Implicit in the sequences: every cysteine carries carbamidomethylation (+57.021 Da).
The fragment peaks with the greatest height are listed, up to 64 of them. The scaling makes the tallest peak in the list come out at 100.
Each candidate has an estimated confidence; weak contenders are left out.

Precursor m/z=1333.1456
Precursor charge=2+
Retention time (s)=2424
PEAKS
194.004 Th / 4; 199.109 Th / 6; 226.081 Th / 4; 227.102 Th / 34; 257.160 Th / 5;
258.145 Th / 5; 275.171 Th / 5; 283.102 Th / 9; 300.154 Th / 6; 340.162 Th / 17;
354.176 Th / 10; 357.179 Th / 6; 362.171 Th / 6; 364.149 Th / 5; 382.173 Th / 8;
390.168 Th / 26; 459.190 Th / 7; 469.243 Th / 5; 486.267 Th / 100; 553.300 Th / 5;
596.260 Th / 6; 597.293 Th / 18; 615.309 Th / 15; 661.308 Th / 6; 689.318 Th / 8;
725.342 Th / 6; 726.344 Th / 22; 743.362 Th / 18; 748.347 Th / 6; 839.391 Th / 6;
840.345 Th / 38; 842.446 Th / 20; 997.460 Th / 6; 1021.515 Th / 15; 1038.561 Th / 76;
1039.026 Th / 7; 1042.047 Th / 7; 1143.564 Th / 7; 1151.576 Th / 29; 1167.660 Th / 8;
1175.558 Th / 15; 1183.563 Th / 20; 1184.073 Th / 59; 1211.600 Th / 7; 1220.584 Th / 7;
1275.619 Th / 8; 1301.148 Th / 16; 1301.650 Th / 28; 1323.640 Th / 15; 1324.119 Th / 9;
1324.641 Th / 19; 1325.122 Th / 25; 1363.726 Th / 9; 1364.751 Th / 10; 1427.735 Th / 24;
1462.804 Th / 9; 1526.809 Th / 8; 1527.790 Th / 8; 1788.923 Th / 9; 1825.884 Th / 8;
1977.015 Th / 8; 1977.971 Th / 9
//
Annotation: 275.171 y2 +QK, 486.267 y4 +PN, 615.309 y5 +E, 743.362 y6 +Q, 842.446 y7 +V, 1038.561 y9 +PV, 1427.735 y12 +NM(+15.99)K, 1526.809 y13 +V, 1788.923 y15 +FD, 1183.563 y20(2+), 1275.619 y22(2+) +AL, 300.154 b3 +DAL, 689.318 b6 +PEY, 257.160 y2-H2O, 258.145 y2-NH3, 469.243 y4-NH3, 597.293 y5-H2O, 726.344 y6-NH3, 1021.515 y9-NH3, 1363.726 y12-CH4SO, 1462.804 y13-CH4SO, 1151.576 y20-CH4SO(2+), 1301.148 prec-CH4SO(2+), 1324.119 prec-H2O(2+), 1324.641 prec-NH3(2+), 199.109 int PE-CO, 227.102 int PE, 340.162 int PNQ, 357.179 int VQE, 362.171 int FDV, 364.149 int TFD, 390.168 int PEY, 553.300 int PVVQE, 1301.650 prec-CH4SO(2+) M+1
Best hit: DALPEYSTFDVNM(+15.99)KPVVQEPNQK - 0.99
Modifications: oxidation on M13
Theoretical neutral mass: 2664.2741 Da
Precursor mass error: +0.9 ppm
Intensity explained: 66%
From protein: Large ribosomal subunit protein bL19m (MRPL19, P49406)
Residues the ladder does not order: A2-L3, P4-Y6, S7-T8, F9-D10, N12-K14, P15-V16, P20-N21, Q22-K23

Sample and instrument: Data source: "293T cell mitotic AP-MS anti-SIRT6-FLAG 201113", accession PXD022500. Taxonomy: Homo sapiens. The sample: strain: HEK293T; material: cells; treatment: paclitaxel (mitotic arrest); time: mitosis; medium: DMEM with 10% fetal bovine serum; extract: anti-FLAG immunoprecipitation, in-gel digest. The digest was prepared with trypsin. How were the spectra acquired? On Q Exactive HF, using HCD.